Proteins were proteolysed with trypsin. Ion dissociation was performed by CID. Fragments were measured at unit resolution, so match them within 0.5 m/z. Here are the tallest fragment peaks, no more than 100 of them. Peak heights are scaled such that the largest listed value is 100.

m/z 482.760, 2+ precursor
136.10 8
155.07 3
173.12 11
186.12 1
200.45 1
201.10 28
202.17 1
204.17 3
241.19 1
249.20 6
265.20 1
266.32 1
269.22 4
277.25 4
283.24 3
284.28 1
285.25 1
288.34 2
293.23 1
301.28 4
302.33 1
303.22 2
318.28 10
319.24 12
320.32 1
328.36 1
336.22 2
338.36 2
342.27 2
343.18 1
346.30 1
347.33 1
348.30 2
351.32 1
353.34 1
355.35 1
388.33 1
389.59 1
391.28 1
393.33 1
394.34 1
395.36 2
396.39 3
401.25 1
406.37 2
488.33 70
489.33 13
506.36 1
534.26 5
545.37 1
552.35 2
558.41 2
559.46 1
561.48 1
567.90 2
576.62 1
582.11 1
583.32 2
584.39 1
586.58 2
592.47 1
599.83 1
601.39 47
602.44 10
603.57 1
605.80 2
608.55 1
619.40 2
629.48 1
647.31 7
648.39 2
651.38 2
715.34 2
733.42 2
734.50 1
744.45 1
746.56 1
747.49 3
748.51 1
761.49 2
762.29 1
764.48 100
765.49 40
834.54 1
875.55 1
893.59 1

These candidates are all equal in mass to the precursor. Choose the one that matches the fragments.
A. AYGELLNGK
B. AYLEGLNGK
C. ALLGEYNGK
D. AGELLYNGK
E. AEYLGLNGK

E, i.e. AEYLGLNGK.

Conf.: 0.99
What each peak is: 764.48 y(7); 488.33 y(5); 601.39 y(6); 765.49 y(7)+i; 201.10 b(2); 489.33 y(5)+i; 173.12 a(2); 318.28 y(3); 602.44 y(6)+i; 136.10 imm Y; 647.31 b(6); 534.26 b(5); 747.49 y(7)-17; 204.17 y(2); 619.40 a(6); 336.22 a(3); 648.39 b(6)+i; 748.51 y(7)-17+i